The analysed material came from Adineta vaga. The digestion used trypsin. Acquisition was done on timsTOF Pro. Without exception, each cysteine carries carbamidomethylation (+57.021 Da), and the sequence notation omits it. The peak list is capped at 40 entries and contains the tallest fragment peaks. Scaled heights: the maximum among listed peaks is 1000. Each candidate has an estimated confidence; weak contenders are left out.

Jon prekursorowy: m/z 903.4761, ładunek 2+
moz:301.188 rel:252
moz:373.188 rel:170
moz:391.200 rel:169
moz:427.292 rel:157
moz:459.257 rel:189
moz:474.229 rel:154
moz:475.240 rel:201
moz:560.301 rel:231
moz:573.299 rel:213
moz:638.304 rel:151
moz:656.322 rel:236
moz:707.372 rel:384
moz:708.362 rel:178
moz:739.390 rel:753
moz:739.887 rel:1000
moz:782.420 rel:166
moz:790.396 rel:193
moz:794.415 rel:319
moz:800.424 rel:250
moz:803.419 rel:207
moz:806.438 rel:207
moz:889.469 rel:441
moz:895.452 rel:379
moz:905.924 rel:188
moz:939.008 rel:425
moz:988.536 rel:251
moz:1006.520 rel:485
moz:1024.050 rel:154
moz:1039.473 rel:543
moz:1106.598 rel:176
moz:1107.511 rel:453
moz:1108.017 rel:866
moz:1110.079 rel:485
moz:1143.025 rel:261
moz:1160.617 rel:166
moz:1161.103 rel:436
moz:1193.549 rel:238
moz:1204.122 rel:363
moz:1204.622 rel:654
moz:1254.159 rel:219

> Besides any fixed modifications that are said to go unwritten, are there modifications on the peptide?
The answer is no.

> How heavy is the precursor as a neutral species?
1804.938 Da, calculated as (m/z − 1.00728) × 2.

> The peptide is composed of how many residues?
Residues: 17.

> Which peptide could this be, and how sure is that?
LSQPFQVAEVFTGTPGK (very high)

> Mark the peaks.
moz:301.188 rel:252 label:y3
moz:373.188 rel:170 label:internal QPF
moz:391.200 rel:169 label:?
moz:427.292 rel:157 label:?
moz:459.257 rel:189 label:y5
moz:474.229 rel:154 label:?
moz:475.240 rel:201 label:?
moz:560.301 rel:231 label:y6
moz:573.299 rel:213 label:b5
moz:638.304 rel:151 label:?
moz:656.322 rel:236 label:?
moz:707.372 rel:384 label:y7
moz:708.362 rel:178 label:?
moz:739.390 rel:753 label:y14^2+
moz:739.887 rel:1000 label:y14^2+ isotope
moz:782.420 rel:166 label:b7-H2O
moz:790.396 rel:193 label:?
moz:794.415 rel:319 label:y15-H2O^2+
moz:800.424 rel:250 label:b7
moz:803.419 rel:207 label:y15^2+
moz:806.438 rel:207 label:y8
moz:889.469 rel:441 label:?
moz:895.452 rel:379 label:?
moz:905.924 rel:188 label:?
moz:939.008 rel:425 label:?
moz:988.536 rel:251 label:?
moz:1006.520 rel:485 label:y10
moz:1024.050 rel:154 label:?
moz:1039.473 rel:543 label:?
moz:1106.598 rel:176 label:?
moz:1107.511 rel:453 label:?
moz:1108.017 rel:866 label:?
moz:1110.079 rel:485 label:?
moz:1143.025 rel:261 label:?
moz:1160.617 rel:166 label:?
moz:1161.103 rel:436 label:?
moz:1193.549 rel:238 label:?
moz:1204.122 rel:363 label:?
moz:1204.622 rel:654 label:?
moz:1254.159 rel:219 label:?

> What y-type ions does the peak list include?
y3, y5, y6, y7, y8, y10, y14 and y15.

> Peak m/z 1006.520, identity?
At m/z 1006.520 the ion is y10, which denotes the last 10 residues (AEVFTGTPGK), charge 1+.